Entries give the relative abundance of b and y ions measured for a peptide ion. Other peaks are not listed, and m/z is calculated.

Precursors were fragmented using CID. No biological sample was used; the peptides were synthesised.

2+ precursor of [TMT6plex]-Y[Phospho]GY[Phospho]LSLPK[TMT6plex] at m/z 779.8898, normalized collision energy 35
473.328|100 [y2]
1086.580|22 [y7]
376.276|16 [y1]
886.335|14 [b4]
673.445|10 [y4]
586.413|7 [y3]
973.367|4 [b5]
530.221|3 [b2]
1183.504|3 [b7]
773.251|2 [b3]
786.529|2 [y5]
1029.558|2 [y6]
543.794|1 [y7++]

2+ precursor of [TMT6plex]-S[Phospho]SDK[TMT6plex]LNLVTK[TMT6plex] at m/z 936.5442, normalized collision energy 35
637.434|100 [y7++]
1273.861|93 [y7]
738.464|52 [y9++]
477.323|34 [y2]
599.228|32 [b3]
376.276|26 [y1]
803.519|26 [y5]
748.910|19 [b9++]
576.392|17 [y3]
916.603|15 [y6]
689.476|14 [y4]
1395.765|11 [b8]
1475.920|11 [y9]
1069.569|8 [b5]
1296.697|6 [b7]
1388.888|6 [y8]
397.169|5 [b1]
694.948|5 [y8++]
1183.612|5 [b6]
956.485|4 [b4]
1496.813|3 [b9]
648.852|2 [b7++]
698.386|2 [b8++]
484.201|1 [b2]
592.310|1 [b6++]

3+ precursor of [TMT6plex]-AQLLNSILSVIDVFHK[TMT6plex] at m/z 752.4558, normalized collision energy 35
376.276|100 [y1]
660.403|80 [y3]
513.335|78 [y2]
743.945|56 [y11++]
874.498|49 [y5]
542.350|47 [b3]
969.593|45 [b7]
987.582|45 [y6]
655.434|44 [b4]
856.509|36 [b6]
940.546|29 [b15++]
769.477|27 [b5]
759.471|25 [y4]
1082.677|25 [b8]
429.266|24 [b2]
643.887|20 [y9++]
587.345|18 [y8++]
494.295|16 [y6++]
700.429|16 [y10++]
1173.683|16 [y8]
257.171|13 [y2++]
330.705|13 [y3++]
1286.767|11 [y9]
380.239|9 [y4++]
437.753|9 [y5++]
543.829|9 [y7++]
857.509|9 [y13++]
914.051|9 [y14++]
1086.651|9 [y7]
1169.709|9 [b9]
1743.025|9 [b14]
1268.778|7 [b10]
1381.862|7 [b11]
1496.889|7 [b12]
800.967|5 [y12++]
301.207|4 [b1]
1595.957|2 [b13]

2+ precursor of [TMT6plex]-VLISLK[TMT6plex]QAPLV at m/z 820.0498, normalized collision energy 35
656.442|100 [b8++]
620.923|37 [b7++]
761.510|23 [b10++]
642.439|12 [b4]
1084.693|12 [y8]
1311.876|12 [b8]
442.323|9 [b2]
556.894|9 [b6++]
555.407|8 [b3]
329.239|7 [b1]
1310.861|7 [y10]
884.577|6 [y6]
1197.777|6 [y9]
704.968|4 [b9++]
1112.781|4 [b6]
328.223|3 [y3]
755.523|3 [b5]
997.661|3 [y7]
1240.839|3 [b7]
442.792|1 [y6++]
527.319|1 [y5]
542.850|1 [y8++]

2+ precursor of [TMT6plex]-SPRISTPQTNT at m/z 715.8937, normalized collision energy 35
656.365|100 [b10++]
599.343|28 [b9++]
871.520|19 [b6]
560.267|17 [y5]
548.819|16 [b8++]
1114.585|15 [y10]
317.202|10 [b1]
1096.631|10 [b8]
570.356|5 [b3]
661.315|5 [y6]
770.472|5 [b5]
557.796|4 [y10++]
683.440|4 [b4]
1197.679|4 [b9]
463.215|2 [y4]
335.156|1 [y3]
436.264|1 [b6++]

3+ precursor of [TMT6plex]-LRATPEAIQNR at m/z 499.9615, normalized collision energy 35
671.440|100 [b4]
662.383|79 [b10++]
449.271|71 [b6++]
601.342|61 [y5]
605.361|61 [b9++]
541.332|57 [b8++]
414.222|43 [y7++]
827.437|32 [y7]
530.305|29 [y4]
417.220|25 [y3]
250.181|21 [b2++]
336.224|21 [b4++]
175.119|14 [y1]
730.384|14 [y6]
343.254|7 [b1]
365.696|7 [y6++]
928.485|7 [y8]
285.700|4 [b3++]
289.162|4 [y2]
464.746|4 [y8++]
968.573|4 [b7]
1081.657|4 [b8]

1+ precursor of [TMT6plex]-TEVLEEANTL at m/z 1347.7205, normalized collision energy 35
930.498|100 [b6]
1001.535|88 [b7]
1115.578|75 [b8]
1216.626|69 [b9]
801.456|60 [b5]
672.413|33 [b4]
559.329|25 [b3]
460.260|16 [b2]